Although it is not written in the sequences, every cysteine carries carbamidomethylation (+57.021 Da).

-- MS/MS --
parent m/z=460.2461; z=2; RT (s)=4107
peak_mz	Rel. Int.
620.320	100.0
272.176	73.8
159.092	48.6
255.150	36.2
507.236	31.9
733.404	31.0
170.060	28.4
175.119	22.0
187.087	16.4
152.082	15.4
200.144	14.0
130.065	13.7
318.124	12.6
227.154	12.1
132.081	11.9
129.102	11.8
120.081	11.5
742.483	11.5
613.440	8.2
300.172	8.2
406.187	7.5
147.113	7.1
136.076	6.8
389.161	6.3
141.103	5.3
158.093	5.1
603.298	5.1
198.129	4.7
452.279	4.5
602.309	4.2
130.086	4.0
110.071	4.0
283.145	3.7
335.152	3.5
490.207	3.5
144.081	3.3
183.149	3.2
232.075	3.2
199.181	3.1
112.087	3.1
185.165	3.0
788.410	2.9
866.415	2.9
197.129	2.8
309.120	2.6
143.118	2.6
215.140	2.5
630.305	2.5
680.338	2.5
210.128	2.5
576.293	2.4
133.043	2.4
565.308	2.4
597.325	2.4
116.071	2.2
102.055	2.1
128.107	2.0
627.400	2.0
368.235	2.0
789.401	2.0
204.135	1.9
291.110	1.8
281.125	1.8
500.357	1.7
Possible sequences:
1. WILTACR - confident, 99%
Mods: only the fixed ones | Elemental formula: C41H66N12O10S | Calculated mass: 918.4746 Da | Precursor mass error: +3.4 ppm | Explained intensity: 57% | Bond coverage: 6 of 6 | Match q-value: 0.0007 | Protein: Proteasomal ATPase-associated factor 1 (A0A8R2ANJ9) | Species: Bombyx mori | Residues whose order the peaks leave open: none
Fragment matches: 175.119 is y1 +R, 335.152 is y2 +C, 406.187 is y3 +A, 507.236 is y4 +T, 620.320 is y5 +L, 733.404 is y6 +I, 300.172 is b2 +WI, 158.093 is y1-NH3, 318.124 is y2-NH3, 389.161 is y3-NH3, 490.207 is y4-NH3, 602.309 is y5-H2O, 603.298 is y5-NH3, 272.176 is a2, 197.129 is internal LT-H2O, 215.140 is internal LT, 232.075 is internal AC, 112.087 is imm R-NH3, 133.043 is imm C(cam), 159.092 is imm W

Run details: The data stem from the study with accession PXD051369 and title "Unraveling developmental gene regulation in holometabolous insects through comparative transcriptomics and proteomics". Sample organism: Bombyx mori. Sample details: material: whole animal; time: pupa, day 3 post-pupation; stage: pupa. Protease for the digest: trypsin. How were the spectra acquired? On Orbitrap Exploris 480, using HCD.